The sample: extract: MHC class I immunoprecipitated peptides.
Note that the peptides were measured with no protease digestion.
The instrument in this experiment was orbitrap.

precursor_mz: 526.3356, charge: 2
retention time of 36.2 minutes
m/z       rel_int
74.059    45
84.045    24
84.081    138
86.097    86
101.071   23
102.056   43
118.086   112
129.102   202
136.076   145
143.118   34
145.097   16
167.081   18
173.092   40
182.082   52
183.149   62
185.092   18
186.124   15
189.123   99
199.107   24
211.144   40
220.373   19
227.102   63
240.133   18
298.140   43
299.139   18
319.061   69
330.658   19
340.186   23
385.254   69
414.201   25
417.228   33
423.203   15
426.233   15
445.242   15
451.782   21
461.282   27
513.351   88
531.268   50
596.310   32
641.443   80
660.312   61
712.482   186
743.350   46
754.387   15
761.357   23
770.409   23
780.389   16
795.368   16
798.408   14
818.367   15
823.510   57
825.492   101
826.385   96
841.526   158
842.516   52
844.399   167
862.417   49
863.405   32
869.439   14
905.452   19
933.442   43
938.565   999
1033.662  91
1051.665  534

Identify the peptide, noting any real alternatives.
LPEAKKPRL, secure

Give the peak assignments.
385.254 y3 +PRL | 513.351 y4 +K | 641.443 y5 +K | 712.482 y6 +A | 841.526 y7 +E | 211.144 b2 +LP | 340.186 b3 +E | 823.510 y7-H2O | 461.282 y8-NH3++ | 451.782 b8-H2O++ | 183.149 a2 | 1051.665 precursor | 298.140 internal PEA | 426.233 internal PEAK | 84.045 E-H2O immonium | 84.081 K-NH3 immonium | 86.097 L/I immonium | 102.056 E immonium

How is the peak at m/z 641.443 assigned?
The ion y5 gives the peak at m/z 641.443; it corresponds to the last 5 residues (KKPRL), charge 1+.

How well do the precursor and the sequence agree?
Against the calculated m/z of 526.3348, the error is +1.6 ppm.

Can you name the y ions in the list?
y3, y4, y5, y6 and y7.